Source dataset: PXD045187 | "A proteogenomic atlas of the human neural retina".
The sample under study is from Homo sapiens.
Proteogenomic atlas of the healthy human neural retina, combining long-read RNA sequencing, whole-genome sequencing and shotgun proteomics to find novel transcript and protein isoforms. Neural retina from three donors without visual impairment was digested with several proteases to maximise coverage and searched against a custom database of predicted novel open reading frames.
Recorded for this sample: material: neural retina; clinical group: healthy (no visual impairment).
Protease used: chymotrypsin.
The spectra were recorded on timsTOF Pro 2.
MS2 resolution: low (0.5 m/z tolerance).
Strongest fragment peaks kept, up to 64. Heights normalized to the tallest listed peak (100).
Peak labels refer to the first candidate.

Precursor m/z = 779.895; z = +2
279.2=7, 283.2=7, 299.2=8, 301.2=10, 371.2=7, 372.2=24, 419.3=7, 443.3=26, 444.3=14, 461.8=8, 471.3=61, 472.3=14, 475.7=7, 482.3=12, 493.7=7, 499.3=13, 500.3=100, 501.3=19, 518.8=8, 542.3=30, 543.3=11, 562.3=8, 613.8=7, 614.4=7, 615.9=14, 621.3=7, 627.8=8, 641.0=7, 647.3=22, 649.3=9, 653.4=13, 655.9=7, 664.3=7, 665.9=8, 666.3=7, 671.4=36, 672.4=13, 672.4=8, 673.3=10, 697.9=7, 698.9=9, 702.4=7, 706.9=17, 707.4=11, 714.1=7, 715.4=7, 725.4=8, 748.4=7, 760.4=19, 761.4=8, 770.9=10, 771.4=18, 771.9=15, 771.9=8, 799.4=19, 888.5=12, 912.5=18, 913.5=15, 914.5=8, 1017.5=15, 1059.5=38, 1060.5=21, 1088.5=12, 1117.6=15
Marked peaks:
b3-H2O 283.2
b3 301.2
b4 372.2
y4 443.3
b5 471.3
b5 isotope 472.3
y5-H2O 482.3
y5 500.3
y5 isotope 501.3
b6 542.3
b6 isotope 543.3
y6 647.3
b7-H2O 653.4
b7 671.4
b7 isotope 672.4
b14++ 706.9
y7 760.4
y7 isotope 761.4
parent-H2O++ 770.9
b8 799.4
y8 888.5
b9 912.5
y9 1017.5
b10 1059.5
b10 isotope 1060.5
y10 1088.5
Likeliest peptide: DGKAVAEQLFGPQAQ (99%)
Modified residues: none | Molecular formula: C68H107N19O23 | Matched intensity: 64% | Species: Homo sapiens | Precursor neutral mass: 1557.775 Da